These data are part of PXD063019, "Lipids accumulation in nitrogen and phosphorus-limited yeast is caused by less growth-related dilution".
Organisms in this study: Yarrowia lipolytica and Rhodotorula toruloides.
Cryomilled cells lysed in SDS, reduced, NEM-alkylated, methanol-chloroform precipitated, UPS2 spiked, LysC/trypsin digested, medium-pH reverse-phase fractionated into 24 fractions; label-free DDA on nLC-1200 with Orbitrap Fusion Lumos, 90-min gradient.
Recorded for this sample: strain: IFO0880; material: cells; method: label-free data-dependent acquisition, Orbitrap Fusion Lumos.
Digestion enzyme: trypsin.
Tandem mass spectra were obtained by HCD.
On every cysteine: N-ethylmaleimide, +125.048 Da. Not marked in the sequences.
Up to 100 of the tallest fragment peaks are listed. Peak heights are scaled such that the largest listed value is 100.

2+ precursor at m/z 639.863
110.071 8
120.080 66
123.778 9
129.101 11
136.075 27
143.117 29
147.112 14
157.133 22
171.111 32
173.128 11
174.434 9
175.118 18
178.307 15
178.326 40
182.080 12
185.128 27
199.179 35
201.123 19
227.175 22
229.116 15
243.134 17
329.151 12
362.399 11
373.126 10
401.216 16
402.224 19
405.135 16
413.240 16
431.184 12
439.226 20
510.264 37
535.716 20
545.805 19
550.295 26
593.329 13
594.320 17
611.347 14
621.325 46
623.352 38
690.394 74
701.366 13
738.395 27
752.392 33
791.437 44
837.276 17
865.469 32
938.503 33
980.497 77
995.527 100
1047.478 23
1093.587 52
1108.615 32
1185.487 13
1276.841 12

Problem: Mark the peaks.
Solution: {"imm F": 120.080, "a2": 143.117, "b2": 171.111, "y1": 175.118, "y10-H2O 2+": 545.805, "y5": 593.329, "y6": 690.394, "y7": 791.437, "y8": 938.503, "y9": 995.527, "y10": 1108.615}

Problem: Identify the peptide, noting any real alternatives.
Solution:
#1 AVLGFTPAFVTR (99%)